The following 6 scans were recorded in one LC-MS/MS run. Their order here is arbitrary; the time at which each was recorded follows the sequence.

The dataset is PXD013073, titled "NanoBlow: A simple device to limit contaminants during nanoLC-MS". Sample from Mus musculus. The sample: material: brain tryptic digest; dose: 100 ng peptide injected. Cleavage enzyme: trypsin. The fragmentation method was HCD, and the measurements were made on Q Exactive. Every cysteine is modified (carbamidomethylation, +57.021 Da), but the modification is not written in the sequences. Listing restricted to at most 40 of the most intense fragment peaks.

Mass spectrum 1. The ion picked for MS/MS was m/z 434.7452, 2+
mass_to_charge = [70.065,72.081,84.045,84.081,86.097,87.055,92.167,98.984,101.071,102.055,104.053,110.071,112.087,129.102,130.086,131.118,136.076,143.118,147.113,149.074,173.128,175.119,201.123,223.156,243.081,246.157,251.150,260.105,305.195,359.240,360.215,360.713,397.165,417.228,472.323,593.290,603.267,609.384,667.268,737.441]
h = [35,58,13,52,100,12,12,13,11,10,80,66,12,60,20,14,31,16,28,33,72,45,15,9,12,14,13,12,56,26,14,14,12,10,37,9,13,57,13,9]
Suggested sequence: MQHLIAR
Match confidence: confident
Alternative assignments: none in contention
Peak identities:
m/z 84.05: imm Q-NH3
m/z 86.10: imm L/I
m/z 101.07: imm Q
m/z 104.05: imm M
m/z 110.07: imm H
m/z 112.09: imm R-NH3
m/z 175.12: y1
m/z 223.16: internal HL-CO
m/z 243.08: b2-NH3
m/z 246.16: y2
m/z 251.15: internal HL
m/z 260.11: b2
m/z 305.20: y5++
m/z 359.24: y3
m/z 360.71: y6-NH3++
m/z 397.17: b3
m/z 472.32: y4
m/z 609.38: y5
m/z 737.44: y6
RT: 19.4 min

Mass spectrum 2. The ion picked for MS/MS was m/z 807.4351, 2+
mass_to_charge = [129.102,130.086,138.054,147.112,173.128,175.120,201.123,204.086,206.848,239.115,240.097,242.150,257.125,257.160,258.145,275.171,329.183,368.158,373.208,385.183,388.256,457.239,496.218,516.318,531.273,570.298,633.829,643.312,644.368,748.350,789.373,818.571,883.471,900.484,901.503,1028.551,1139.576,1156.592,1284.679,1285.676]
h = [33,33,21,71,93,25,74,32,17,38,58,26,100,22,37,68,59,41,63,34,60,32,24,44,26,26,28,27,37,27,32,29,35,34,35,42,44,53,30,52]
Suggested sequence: SLQQQQQQQQLQK picked at isotope +1
Match confidence: fairly confident
Alternative assignments: LSGAQYQQHGRALGK (doubtful)
Peak identities, taking the likeliest candidate:
m/z 129.10: y1-H2O
m/z 130.09: y1-NH3
m/z 147.11: y1
m/z 173.13: a2
m/z 201.12: b2
m/z 242.15: internal LQ
m/z 257.13: internal QQ
m/z 257.16: y2-H2O
m/z 258.15: y2-NH3
m/z 275.17: y2
m/z 329.18: b3
m/z 385.18: internal QQQ
m/z 388.26: y3
m/z 457.24: b4
m/z 516.32: y4
m/z 570.30: y9-NH3++
m/z 644.37: y5
m/z 883.47: y7-NH3
m/z 900.48: y7
m/z 1028.55: y8
m/z 1139.58: y9-NH3
m/z 1156.59: y9
m/z 1284.68: y10
m/z 1285.68: y10 13C
RT: 18.8 min

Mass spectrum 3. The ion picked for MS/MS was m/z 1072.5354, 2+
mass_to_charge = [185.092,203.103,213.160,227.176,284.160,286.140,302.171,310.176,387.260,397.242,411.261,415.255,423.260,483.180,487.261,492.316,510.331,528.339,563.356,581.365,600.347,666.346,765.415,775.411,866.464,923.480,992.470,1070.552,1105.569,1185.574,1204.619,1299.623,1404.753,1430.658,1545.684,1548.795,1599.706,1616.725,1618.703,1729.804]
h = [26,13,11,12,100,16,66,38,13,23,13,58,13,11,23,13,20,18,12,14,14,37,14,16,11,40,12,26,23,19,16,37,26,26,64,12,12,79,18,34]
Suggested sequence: TTVLLADMNDFGTVNEIYK
Match confidence: confident
Alternative assignments: none in contention
Peak identities:
m/z 185.09: b2-H2O
m/z 203.10: b2
m/z 213.16: internal VL
m/z 227.18: internal LL
m/z 284.16: b3-H2O
m/z 302.17: b3
m/z 310.18: y2
m/z 387.26: a4
m/z 397.24: b4-H2O
m/z 415.26: b4
m/z 423.26: y3
m/z 510.33: b5-H2O
m/z 528.34: b5
m/z 581.37: b6-H2O
m/z 666.35: y5
m/z 765.42: y6
m/z 866.46: y7
m/z 923.48: y8
m/z 1070.55: y9
m/z 1185.57: y10
m/z 1299.62: y11
m/z 1430.66: y12
m/z 1545.68: y13
m/z 1599.71: y14-NH3
m/z 1616.73: y14
m/z 1729.80: y15
RT: 91.8 min

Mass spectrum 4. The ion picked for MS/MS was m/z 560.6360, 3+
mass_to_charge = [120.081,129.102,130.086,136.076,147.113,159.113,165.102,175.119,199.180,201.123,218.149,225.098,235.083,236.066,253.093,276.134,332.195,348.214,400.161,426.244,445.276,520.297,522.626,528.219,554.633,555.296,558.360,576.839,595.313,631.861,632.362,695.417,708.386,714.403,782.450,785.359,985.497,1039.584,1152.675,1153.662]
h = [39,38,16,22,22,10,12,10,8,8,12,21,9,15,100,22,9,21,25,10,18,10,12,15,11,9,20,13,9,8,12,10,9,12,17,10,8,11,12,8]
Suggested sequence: DHFQLGSLSHLLNAK
Match confidence: confident
Alternative assignments: none in contention
Peak identities:
m/z 120.08: imm F
m/z 129.10: y1-H2O
m/z 130.09: y1-NH3
m/z 147.11: y1
m/z 201.12: y2-NH3
m/z 218.15: y2
m/z 225.10: a2
m/z 235.08: b2-H2O
m/z 253.09: b2
m/z 276.13: internal FQ
m/z 332.20: y3
m/z 348.21: y6++
m/z 400.16: b3
m/z 445.28: y4
m/z 520.30: y10++
m/z 528.22: b4
m/z 554.63: parent-H2O+++
m/z 558.36: y5
m/z 576.84: y11++
m/z 631.86: y12-H2O++
m/z 632.36: y12-NH3++
m/z 695.42: y6
m/z 714.40: y13++
m/z 782.45: y7
m/z 785.36: b7
m/z 1039.58: y10
m/z 1152.68: y11
RT: 73.6 min

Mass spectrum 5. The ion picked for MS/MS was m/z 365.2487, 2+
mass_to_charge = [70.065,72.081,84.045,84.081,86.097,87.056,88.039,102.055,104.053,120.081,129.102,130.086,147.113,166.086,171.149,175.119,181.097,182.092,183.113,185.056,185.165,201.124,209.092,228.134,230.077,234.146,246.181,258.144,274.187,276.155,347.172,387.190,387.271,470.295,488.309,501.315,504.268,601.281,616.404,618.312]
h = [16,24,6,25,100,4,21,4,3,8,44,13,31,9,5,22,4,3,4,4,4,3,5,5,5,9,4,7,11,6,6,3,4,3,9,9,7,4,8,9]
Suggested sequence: SLGLVLK
Match confidence: fairly confident
Alternative assignments: none in contention
Peak identities:
m/z 72.08: imm V
m/z 84.08: imm K-NH3
m/z 86.10: imm L/I
m/z 129.10: y1-H2O
m/z 130.09: y1-NH3
m/z 147.11: y1
m/z 183.11: b2-H2O
m/z 201.12: b2
m/z 258.14: b3
m/z 470.30: b5
RT: 14.8 min

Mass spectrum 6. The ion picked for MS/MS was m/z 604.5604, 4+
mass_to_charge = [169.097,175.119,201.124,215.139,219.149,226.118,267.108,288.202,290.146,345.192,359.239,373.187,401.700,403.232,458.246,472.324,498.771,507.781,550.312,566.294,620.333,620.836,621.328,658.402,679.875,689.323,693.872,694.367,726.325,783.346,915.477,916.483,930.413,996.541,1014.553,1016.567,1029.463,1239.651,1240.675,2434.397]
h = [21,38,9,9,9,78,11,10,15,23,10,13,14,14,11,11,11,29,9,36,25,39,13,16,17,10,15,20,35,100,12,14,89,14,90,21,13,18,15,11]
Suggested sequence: EHWVHILVPAGFVFGCYLDR
Match confidence: confident
Alternative assignments: none in contention
Peak identities:
m/z 169.10: internal PA
m/z 175.12: y1
m/z 226.12: internal PAG
m/z 267.11: b2
m/z 290.15: y2
m/z 373.19: internal PAGF
m/z 401.70: b6++
m/z 403.23: y3
m/z 458.25: b7++
m/z 498.77: b8-H2O++
m/z 507.78: b8++
m/z 566.29: y4
m/z 620.33: b11++
m/z 689.32: b5
m/z 693.87: b12++
m/z 726.33: y5
m/z 783.35: y6
m/z 915.48: b7
m/z 916.48: b7 13C
m/z 930.41: y7
m/z 996.54: b8-H2O
m/z 1014.55: b8
m/z 1239.65: b11
RT: 101.0 min